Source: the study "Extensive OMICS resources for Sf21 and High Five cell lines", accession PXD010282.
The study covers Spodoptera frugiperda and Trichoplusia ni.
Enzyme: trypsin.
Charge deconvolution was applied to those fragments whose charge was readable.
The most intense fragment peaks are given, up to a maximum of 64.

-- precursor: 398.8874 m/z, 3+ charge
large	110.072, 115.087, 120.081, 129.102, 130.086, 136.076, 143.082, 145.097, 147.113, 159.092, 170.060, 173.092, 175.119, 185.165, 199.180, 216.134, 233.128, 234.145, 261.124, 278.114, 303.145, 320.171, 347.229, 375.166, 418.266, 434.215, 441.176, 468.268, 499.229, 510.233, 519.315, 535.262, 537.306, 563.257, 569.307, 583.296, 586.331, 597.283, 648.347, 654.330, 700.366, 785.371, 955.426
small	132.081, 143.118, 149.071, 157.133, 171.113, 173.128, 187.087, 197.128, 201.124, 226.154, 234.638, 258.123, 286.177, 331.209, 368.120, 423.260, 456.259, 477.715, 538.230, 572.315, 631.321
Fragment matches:
mz,ion
147.11,y1
234.15,y2
347.23,y3
418.27,y4
519.32,y5
320.17,b2
434.22,b3
563.26,b4
129.10,y1-H2O
130.09,y1-NH3
216.13,y2-H2O
201.12,y4-NH3++
303.15,b2-NH3
535.26,a4
286.18,int(ITA)
136.08,Imm-Y
Interpretation: YRNEITALSK
Certainty: 99%
Modified residues: none
Share of listed intensity explained: 44%
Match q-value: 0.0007
Residues whose order the peaks leave open: Y1-R2